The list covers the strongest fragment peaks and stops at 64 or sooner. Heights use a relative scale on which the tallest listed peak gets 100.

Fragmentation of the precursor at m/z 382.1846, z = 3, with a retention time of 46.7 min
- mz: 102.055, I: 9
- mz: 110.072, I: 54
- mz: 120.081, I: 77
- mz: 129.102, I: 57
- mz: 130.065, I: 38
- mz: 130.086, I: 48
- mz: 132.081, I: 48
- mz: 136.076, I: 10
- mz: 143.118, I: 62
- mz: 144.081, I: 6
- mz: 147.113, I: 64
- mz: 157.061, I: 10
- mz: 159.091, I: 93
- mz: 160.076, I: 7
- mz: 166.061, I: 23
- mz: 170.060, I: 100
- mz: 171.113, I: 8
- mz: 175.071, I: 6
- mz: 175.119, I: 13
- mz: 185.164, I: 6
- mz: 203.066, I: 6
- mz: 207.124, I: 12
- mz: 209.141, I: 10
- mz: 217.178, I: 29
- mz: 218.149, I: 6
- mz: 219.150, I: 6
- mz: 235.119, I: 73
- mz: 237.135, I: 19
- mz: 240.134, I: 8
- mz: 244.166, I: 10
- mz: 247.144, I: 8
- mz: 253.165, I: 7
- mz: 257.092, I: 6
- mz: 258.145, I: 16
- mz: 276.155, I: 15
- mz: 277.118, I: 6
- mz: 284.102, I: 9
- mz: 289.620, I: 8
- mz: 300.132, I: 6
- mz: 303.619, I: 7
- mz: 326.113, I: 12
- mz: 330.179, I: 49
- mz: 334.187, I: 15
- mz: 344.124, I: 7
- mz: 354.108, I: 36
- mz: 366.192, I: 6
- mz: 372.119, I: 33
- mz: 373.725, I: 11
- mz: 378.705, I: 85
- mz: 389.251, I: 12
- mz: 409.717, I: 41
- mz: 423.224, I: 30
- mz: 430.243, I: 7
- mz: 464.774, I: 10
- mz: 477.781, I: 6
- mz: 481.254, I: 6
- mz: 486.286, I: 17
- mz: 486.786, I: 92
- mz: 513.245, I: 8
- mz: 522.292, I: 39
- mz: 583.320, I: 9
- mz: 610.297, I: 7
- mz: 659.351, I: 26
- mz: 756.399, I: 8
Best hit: WSDPHVFEK
Chance of being right: 99%
PTMs: none
Protein: Magnesium transporter MRS2 homolog, mitochondrial (Mrs2, Q5NCE8)
Annotated peaks:
| m/z | ion |
|---|---|
| 102.055 | imm E |
| 110.072 | imm H |
| 120.081 | imm F |
| 129.102 | y1-H2O+ |
| 130.086 | y1-NH3+ |
| 147.113 | y1+ |
| 159.091 | imm W |
| 258.145 | y2-H2O+ |
| 276.155 | y2+ |
| 330.179 | y5++ |
| 334.187 | internal PHV |
| 378.705 | y6++ |
| 423.224 | y3+ |
| 481.254 | internal PHVF |
| 513.245 | internal HVFE |
| 522.292 | y4+ |
| 610.297 | internal PHVFE |
| 659.351 | y5+ |
| 756.399 | y6+ |

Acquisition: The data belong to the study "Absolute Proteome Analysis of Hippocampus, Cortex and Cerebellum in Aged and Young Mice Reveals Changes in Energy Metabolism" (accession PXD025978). Sample origin: Mus musculus. The sample: strain: C57BL/10J; extract: SDS lysate, MED FASP LysC and trypsin digest. Peptides were produced with trypsin as the protease. Instrument = Q Exactive HF; fragmentation = HCD.